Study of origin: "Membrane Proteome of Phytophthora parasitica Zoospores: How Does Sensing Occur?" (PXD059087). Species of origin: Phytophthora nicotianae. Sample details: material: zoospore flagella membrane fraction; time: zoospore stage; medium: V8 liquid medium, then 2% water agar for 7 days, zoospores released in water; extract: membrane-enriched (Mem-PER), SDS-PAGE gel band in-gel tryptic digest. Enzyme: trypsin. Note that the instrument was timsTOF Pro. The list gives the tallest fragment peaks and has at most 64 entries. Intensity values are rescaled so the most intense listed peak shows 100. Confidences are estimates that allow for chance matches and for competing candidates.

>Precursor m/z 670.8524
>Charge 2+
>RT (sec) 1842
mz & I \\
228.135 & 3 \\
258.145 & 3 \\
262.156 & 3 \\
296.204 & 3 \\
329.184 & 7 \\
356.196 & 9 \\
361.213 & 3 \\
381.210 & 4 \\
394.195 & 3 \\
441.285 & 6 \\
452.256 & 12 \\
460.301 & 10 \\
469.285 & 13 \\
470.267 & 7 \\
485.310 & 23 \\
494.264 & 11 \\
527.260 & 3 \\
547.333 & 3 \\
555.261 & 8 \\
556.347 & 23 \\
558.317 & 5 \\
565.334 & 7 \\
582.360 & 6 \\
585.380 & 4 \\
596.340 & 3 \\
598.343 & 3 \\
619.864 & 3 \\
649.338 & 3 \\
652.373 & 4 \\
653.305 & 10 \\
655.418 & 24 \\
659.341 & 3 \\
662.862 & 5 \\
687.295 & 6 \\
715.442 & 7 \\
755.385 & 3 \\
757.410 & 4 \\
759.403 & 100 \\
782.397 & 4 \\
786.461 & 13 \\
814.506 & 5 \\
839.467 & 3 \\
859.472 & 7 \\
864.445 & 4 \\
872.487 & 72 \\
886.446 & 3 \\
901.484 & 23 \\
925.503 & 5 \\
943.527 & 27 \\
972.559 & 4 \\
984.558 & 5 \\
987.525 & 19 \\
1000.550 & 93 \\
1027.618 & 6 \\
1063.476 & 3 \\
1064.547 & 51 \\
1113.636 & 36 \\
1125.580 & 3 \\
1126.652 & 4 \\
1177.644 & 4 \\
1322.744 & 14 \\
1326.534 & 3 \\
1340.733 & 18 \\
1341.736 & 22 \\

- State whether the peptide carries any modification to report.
  Nope.

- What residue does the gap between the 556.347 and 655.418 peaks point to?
  The match is valine (V): gap 99.071, residue mass 99.068.

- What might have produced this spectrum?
  #1 YLYDMVAPIQK, near certain

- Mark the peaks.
  y2-NH3	258.145
y4	485.310
y5	556.347
y6	655.418
y7	786.461
y8	901.484
y9	1064.547

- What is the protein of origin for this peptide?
  phospholipase D (AM587_10001098, A0A0W8C4M6), residues 332 to 342 (not unique: other genes encoding it, 5).

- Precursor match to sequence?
  The deviation from the calculated m/z of 670.8496 is +4.2 ppm.

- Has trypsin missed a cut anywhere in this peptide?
  No.